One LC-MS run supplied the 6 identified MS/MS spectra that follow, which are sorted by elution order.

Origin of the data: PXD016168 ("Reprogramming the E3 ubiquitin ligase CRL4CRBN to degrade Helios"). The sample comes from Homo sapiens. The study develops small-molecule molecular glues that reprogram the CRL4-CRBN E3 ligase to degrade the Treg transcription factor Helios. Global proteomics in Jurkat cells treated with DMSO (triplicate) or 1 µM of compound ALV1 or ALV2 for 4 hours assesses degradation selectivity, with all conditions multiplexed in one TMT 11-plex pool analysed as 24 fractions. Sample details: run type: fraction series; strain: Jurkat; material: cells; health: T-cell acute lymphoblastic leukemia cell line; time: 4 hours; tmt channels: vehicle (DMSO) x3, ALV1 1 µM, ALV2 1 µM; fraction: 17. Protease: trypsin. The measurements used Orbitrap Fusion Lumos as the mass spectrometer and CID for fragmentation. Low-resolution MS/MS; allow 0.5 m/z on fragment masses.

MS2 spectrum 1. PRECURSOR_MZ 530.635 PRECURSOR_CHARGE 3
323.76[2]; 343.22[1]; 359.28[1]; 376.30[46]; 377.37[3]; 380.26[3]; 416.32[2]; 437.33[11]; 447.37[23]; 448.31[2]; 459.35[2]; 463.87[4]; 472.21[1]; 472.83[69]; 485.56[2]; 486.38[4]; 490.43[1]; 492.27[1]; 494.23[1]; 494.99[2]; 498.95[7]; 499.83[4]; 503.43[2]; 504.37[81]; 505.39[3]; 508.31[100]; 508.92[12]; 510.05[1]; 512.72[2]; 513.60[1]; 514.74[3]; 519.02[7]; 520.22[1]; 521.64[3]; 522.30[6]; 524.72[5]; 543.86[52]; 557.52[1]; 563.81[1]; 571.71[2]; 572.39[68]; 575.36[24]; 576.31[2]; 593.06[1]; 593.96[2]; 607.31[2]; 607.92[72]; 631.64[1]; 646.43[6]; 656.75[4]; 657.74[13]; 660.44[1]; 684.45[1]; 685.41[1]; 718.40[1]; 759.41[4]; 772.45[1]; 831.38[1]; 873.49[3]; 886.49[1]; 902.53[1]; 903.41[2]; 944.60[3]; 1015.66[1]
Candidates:
* (+229.16)-SDIDVNAAAGAK(+229.16) (prob. 99%)
Elemental formula: C62[13C]8H118N16[15N]2O23 | Protein match: CLIP-associating protein 2 (CLASP2, O75122) | Position in protein: 370-381 | Protein's organism: Homo sapiens
Fragment matches: 323.76 (y(5)^2), 376.30 (y(1)), 377.37 (y(1) iso1), 416.32 (y(7)^2), 437.33 (b(6)^2), 447.37 (y(2)), 448.31 (y(2) iso1), 463.87 (b(7)-H2O^2), 472.83 (b(7)^2), 486.38 (y(3)-H2O), 504.37 (y(3)), 505.39 (y(3) iso1), 508.31 (b(8)^2), 543.86 (b(9)^2), 572.39 (b(10)^2), 575.36 (y(4)), 576.31 (y(4) iso1), 607.92 (b(11)^2), 646.43 (y(5)), 759.41 (b(5)), 873.49 (b(6)), 944.60 (b(7))

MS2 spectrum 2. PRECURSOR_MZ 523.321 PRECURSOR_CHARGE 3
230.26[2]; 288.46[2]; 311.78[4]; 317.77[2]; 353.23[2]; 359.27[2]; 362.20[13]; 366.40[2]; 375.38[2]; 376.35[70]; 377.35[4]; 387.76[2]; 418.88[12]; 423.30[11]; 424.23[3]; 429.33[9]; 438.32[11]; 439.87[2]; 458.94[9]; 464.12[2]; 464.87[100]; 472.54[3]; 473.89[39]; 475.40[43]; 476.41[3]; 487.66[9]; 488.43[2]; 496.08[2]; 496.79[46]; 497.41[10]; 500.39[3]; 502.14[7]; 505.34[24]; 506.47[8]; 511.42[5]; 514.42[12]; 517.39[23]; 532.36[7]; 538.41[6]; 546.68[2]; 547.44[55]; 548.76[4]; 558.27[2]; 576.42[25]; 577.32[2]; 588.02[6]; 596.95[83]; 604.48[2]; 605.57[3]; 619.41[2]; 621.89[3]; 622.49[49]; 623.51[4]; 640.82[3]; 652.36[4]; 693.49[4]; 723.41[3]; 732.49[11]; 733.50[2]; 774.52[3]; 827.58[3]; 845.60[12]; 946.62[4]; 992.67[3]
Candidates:
* (+229.16)-TITSAATAFVK(+229.16) (prob. 95%)
Elemental formula: C66[13C]8H124N14[15N]2O20 | Protein match: Little elongation complex subunit 1 (ICE1, Q9Y2F5) | Position in protein: 1798-1808 | Protein's organism: Homo sapiens
Fragment matches: 311.78 (y(3)^2), 359.27 (y(1)-NH3), 376.35 (y(1)), 377.35 (y(1) iso1), 429.33 (b(7)-H2O^2), 438.32 (b(7)^2), 464.87 (b(8)-H2O^2), 473.89 (b(8)^2), 475.40 (y(2)), 476.41 (y(2) iso1), 547.44 (b(9)^2), 596.95 (b(10)^2), 619.41 (y(10)^2), 622.49 (y(3)), 623.51 (y(3) iso1), 693.49 (y(4)), 774.52 (b(6)), 946.62 (b(8))

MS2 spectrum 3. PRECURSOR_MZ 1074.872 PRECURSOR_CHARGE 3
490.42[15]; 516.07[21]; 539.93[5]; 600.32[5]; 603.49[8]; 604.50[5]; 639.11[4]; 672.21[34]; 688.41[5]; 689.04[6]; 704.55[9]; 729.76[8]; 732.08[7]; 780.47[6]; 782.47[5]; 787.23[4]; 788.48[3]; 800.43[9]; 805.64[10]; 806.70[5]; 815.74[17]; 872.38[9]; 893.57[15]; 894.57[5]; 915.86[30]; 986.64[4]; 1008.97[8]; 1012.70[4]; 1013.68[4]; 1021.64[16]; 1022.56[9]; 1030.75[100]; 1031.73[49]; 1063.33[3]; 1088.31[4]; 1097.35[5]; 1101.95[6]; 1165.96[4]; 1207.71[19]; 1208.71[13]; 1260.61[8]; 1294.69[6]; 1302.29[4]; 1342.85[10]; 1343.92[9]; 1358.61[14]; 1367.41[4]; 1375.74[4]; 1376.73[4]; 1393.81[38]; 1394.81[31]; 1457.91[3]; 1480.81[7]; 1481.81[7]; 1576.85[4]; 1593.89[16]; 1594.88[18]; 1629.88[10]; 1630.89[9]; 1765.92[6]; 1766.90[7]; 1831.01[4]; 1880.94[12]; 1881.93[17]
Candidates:
* (+229.16)-C(+57.02)FNEIQGESVSLGDDPSQPQTTINK(+229.16) (prob. 99%)
Elemental formula: C131[13C]8H222N34[15N]2O49S | Protein match: Histone acetyltransferase p300 (EP300, Q09472) | Position in protein: 1204-1228 | Protein's organism: Homo sapiens
Fragment matches: 490.42 (y(2)), 516.07 (y(7)^2), 603.49 (y(3)), 672.21 (y(10)^2), 704.55 (y(4)), 729.76 (y(11)^2), 780.47 (b(4)), 787.23 (y(12)^2), 805.64 (y(5)), 806.70 (y(5) iso1), 815.74 (y(13)^2), 872.38 (y(14)^2), 893.57 (b(5)), 894.57 (b(5) iso1), 915.86 (y(15)^2), 1012.70 (y(7)-H2O), 1013.68 (y(7)-NH3), 1021.64 (b(6)), 1022.56 (b(6) iso1), 1030.75 (y(7)), 1031.73 (y(7) iso1), 1088.31 (b(18)-H2O^2), 1097.35 (b(18)^2), 1101.95 (y(19)^2), 1165.96 (y(20)^2), 1207.71 (b(8)), 1208.71 (b(8) iso1), 1294.69 (b(9)), 1342.85 (y(10)), 1367.41 (b(23)^2), 1375.74 (b(10)-H2O), 1376.73 (b(10)-NH3), 1393.81 (b(10)), 1394.81 (b(10) iso1), 1457.91 (y(11)), 1480.81 (b(11)), 1481.81 (b(11) iso1), 1576.85 (b(12)-NH3), 1593.89 (b(12)), 1594.88 (b(12) iso1), 1629.88 (y(13)), 1630.89 (y(13) iso1), 1765.92 (b(14)), 1766.90 (b(14) iso1), 1880.94 (b(15)), 1881.93 (b(15) iso1)

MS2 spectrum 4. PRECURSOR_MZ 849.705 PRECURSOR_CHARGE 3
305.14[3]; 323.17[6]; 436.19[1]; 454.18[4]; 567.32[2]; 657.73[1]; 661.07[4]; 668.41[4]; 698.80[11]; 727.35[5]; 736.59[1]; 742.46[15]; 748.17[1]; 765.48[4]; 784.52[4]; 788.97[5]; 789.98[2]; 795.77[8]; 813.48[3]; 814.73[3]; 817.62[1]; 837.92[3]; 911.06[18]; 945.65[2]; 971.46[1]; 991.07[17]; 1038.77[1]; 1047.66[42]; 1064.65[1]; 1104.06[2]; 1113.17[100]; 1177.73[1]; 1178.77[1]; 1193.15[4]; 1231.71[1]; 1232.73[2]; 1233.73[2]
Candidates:
* (+229.16)-NTAAMVC(+57.02)SLENRDEC(+57.02)LMC(+57.02)GS (prob. 90%)
Elemental formula: C96[13C]4H168N29[15N]O37S5 | Protein match: Ribonucleoside-diphosphate reductase large subunit (RRM1, P23921) | Position in protein: 773-792 | Protein's organism: Homo sapiens
Fragment matches: 305.14 (y(3)-H2O), 323.17 (y(3)), 454.18 (y(4)), 567.32 (y(5)), 727.35 (y(6)), 742.46 (y(12)^2), 788.97 (b(12)^2), 911.06 (b(14)^2), 991.07 (b(15)^2), 1047.66 (b(16)^2), 1104.06 (b(17)-H2O^2), 1113.17 (b(17)^2), 1193.15 (b(18)^2)

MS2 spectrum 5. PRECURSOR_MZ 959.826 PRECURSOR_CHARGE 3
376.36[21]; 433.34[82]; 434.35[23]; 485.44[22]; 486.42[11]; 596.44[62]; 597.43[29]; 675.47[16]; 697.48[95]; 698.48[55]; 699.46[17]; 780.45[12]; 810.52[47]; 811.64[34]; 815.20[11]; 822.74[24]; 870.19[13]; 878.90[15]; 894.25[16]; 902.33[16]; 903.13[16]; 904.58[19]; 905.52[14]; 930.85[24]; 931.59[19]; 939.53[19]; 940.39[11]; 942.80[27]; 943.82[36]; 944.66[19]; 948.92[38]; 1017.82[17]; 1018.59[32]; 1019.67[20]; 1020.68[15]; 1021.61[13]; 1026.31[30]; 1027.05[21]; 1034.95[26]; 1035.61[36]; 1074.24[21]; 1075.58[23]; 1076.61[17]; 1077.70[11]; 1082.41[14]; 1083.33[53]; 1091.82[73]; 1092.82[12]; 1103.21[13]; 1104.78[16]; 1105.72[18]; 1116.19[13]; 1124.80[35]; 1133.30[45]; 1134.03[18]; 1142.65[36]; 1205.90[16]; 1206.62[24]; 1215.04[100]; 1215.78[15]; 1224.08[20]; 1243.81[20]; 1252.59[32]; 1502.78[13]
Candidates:
* (+229.16)-GVVSM(+15.99)ANNGPNTNGSQFFITYGK(+229.16) (prob. 90%)
Elemental formula: C121[13C]8H199N31[15N]2O39S | Protein match: Peptidyl-prolyl cis-trans isomerase-like 3 (PPIL3, Q9H2H8) | Position in protein: 85-107 | Protein's organism: Homo sapiens
Fragment matches: 376.36 (y(1)), 433.34 (y(2)), 434.35 (y(2) iso1), 485.44 (b(3)), 596.44 (y(3)), 597.43 (y(3) iso1), 697.48 (y(4)), 698.48 (y(4) iso1), 810.52 (y(5)), 902.33 (y(14)^2), 904.58 (b(7)), 905.52 (b(7) iso1), 930.85 (y(15)^2), 1018.59 (b(8)), 1019.67 (b(8) iso1), 1075.58 (b(9)), 1076.61 (b(9) iso1), 1104.78 (y(7))

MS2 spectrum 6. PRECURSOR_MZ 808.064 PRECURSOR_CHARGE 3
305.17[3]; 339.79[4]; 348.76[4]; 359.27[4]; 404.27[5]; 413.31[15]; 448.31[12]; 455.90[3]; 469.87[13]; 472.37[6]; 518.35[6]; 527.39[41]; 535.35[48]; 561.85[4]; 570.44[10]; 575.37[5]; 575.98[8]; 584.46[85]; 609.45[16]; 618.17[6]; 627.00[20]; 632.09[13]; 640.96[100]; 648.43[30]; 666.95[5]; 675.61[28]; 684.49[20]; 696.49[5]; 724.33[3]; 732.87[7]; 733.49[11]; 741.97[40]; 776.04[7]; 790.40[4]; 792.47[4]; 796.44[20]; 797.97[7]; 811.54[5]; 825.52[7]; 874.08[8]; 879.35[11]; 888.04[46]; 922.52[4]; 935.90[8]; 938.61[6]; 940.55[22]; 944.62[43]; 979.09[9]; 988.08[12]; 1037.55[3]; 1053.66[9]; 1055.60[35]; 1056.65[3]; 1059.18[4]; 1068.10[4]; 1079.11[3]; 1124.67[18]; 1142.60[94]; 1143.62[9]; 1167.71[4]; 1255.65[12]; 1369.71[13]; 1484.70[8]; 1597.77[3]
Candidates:
* (+229.16)-ELHSELDNLSDEYLSC(+57.02)LR (prob. 99%)
Elemental formula: C100[13C]4H165N26[15N]O37S | Protein match: TRAF3-interacting JNK-activating modulator (TRAF3IP3, Q9Y228) | Position in protein: 486-503 | Protein's organism: Homo sapiens
Fragment matches: 305.17 (b(3)^2), 348.76 (b(4)^2), 359.27 (b(1)), 413.31 (b(5)^2), 448.31 (y(3)), 469.87 (b(6)^2), 472.37 (b(2)), 518.35 (y(4)-NH3), 527.39 (b(7)^2), 535.35 (y(4)), 584.46 (b(8)^2), 609.45 (b(3)), 632.09 (b(9)-H2O^2), 640.96 (b(9)^2), 648.43 (y(5)), 675.61 (b(10)-H2O^2), 684.49 (b(10)^2), 696.49 (b(4)), 741.97 (b(11)^2), 790.40 (y(13)-H2O^2), 811.54 (y(6)), 825.52 (b(5)), 879.35 (b(13)-H2O^2 or b(13)-NH3^2), 888.04 (b(13)^2), 922.52 (y(7)-H2O), 938.61 (b(6)), 940.55 (y(7)), 944.62 (b(14)^2), 979.09 (b(15)-H2O^2), 988.08 (b(15)^2), 1037.55 (y(8)-H2O), 1053.66 (b(7)), 1055.60 (y(8)), 1056.65 (y(8) iso1), 1059.18 (b(16)-H2O^2), 1068.10 (b(16)^2), 1124.67 (b(17)^2), 1142.60 (y(9)), 1143.62 (y(9) iso1), 1167.71 (b(8)), 1255.65 (y(10)), 1369.71 (y(11)), 1484.70 (y(12)), 1597.77 (y(13))